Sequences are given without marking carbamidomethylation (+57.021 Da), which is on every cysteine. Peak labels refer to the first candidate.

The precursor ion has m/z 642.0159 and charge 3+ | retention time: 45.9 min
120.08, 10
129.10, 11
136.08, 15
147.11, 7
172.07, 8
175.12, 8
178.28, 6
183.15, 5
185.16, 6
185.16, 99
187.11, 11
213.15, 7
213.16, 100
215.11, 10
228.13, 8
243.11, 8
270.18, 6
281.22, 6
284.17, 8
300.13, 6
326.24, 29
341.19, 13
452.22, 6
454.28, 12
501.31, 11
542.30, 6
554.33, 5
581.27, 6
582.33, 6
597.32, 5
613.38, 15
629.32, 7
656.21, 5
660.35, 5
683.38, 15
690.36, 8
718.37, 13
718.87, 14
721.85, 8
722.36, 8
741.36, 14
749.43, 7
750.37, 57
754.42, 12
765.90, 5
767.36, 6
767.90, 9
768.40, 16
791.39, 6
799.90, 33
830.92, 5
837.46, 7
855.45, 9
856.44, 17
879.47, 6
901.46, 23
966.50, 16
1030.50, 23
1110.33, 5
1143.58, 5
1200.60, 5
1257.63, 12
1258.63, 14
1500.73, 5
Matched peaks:
mz,ion
147.11,y1+
284.17,y2+
341.19,y3+
454.28,y4+
582.33,y5+
683.38,y6+
754.42,y7+
901.46,y8+
1030.50,y9+
1143.58,y10+
1200.60,y11+
1257.63,y12+
629.32,y12++
721.85,y15++
750.37,y16++
799.90,y17++
856.44,y18++
213.16,b2+
326.24,b3+
129.10,y1-H2O+
837.46,y8-CH4SO+
966.50,y9-CH4SO+
597.32,y12-CH4SO++
718.37,y16-CH4SO++
741.36,y16-H2O++
767.90,y17-CH4SO++
791.39,y17-NH3++
185.16,a2+
172.07,internal GGG
228.13,internal GGL
243.11,internal GGGA
270.18,internal IVG
718.87,y16-CH4SO++ isotope
722.36,y15++ isotope
768.40,y17-CH4SO++ isotope
1258.63,y12+ isotope
Peptide call: IVIVGGGAGGLEM(ox)ATQLGHK
Confidence: 0.99
PTMs: oxidation on M13
Elemental formula: C83H142N24O26S
Precursor mass error: +0.6 ppm
Explained intensity: 76%
Cleavages seen: 16 of 19
Precursor neutral mass: 1923.026 Da

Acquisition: The specimen is from Escherichia coli. Sample details: run type: fraction series; strain: K12; material: cells; treatment: photo-leucine labelling and in-cell UV crosslinking; dose: 0.75 mM photo-leucine; time: 22 h growth; medium: M9 minimal medium with 0.2% glucose; extract: membrane fraction, crosslinked peptides enriched by SCX and SEC; fraction: SCX20_SEC10. Proteolytic enzyme: trypsin. The instrument was Orbitrap Fusion Lumos.